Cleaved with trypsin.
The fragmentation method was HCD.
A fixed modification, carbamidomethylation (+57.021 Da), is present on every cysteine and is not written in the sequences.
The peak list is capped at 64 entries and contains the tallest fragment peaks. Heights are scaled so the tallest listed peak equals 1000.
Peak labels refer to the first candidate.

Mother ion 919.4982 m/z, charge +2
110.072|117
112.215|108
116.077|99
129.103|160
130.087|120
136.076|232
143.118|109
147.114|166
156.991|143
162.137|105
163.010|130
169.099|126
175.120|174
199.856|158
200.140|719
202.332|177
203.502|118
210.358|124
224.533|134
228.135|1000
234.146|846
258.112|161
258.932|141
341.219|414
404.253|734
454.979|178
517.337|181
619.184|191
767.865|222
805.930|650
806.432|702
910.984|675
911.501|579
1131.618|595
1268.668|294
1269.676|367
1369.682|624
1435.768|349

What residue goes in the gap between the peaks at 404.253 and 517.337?
For a gap of 113.084, the match is leucine or isoleucine (L/I), with residue mass 113.084.

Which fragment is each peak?
y1: 147.114
y2: 234.146
y4: 404.253
y5: 517.337
y10: 1131.618
y11: 1268.668
y14 2+: 805.930
b2: 228.135
b3: 341.219
y1-H2O: 129.103
y1-NH3: 130.087
a2: 200.140
precursor-NH3 2+: 910.984
imm. H: 110.072
y14 2+ isotope: 806.432
y11 isotope: 1269.676

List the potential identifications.
1. NILQTHGEWELLGLSK	99%

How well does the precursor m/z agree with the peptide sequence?
Calculation gives m/z 919.4940, hence an error of +4.6 ppm.